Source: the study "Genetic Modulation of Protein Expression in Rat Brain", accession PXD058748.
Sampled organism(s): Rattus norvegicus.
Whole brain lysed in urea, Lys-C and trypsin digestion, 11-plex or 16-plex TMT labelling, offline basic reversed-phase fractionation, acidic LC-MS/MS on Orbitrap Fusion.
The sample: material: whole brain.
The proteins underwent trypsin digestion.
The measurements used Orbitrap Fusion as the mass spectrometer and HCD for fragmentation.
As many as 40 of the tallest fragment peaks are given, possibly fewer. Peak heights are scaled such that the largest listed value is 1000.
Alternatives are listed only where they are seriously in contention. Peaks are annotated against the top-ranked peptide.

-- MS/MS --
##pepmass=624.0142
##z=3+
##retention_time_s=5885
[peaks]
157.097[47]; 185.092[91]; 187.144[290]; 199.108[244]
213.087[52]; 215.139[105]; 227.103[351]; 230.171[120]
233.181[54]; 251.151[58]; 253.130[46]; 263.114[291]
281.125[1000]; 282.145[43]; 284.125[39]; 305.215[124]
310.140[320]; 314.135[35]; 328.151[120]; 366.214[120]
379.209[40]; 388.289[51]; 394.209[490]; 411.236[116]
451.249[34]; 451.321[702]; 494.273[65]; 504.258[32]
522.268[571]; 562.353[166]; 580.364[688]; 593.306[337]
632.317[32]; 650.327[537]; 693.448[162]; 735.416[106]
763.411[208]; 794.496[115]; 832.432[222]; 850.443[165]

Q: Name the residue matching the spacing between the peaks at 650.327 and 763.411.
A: Spacing 113.084 -> leucine or isoleucine (L/I), residue mass 113.084.

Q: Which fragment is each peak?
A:
451.321 → y1 +K(+304.21)
580.364 → y2 +E
693.448 → y3 +L
794.496 → y4 +T
281.125 → b2 +(+42.01)-TH
394.209 → b3 +L
522.268 → b4 +Q
593.306 → b5 +A
650.327 → b6 +G
763.411 → b7 +L
850.443 → b8 +S
562.353 → y2-H2O
263.114 → b2-H2O
504.258 → b4-H2O
632.317 → b6-H2O
832.432 → b8-H2O
253.130 → a2
366.214 → a3
494.273 → a4
735.416 → a7
157.097 → internal-SP-CO
185.092 → internal-SP
187.144 → internal-TL-CO
199.108 → internal-PE-CO
215.139 → internal-TL
227.103 → internal-PE
251.151 → internal-HL
310.140 → internal-PET-H2O
314.135 → internal-SPE
328.151 → internal-PET
379.209 → internal-HLQ
305.215 → tag ion

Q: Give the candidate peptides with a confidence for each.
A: (+42.01)-THLQAGLSPETLEK(+304.21) (very strong, 99%)

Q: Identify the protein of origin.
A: Clavesin-2 (Clvs2, A6JUQ6), residues 2 to 15; number of other genes with the same peptide: 1.

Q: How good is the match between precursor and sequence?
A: A theoretical m/z of 624.0129 puts the error at +2.1 ppm.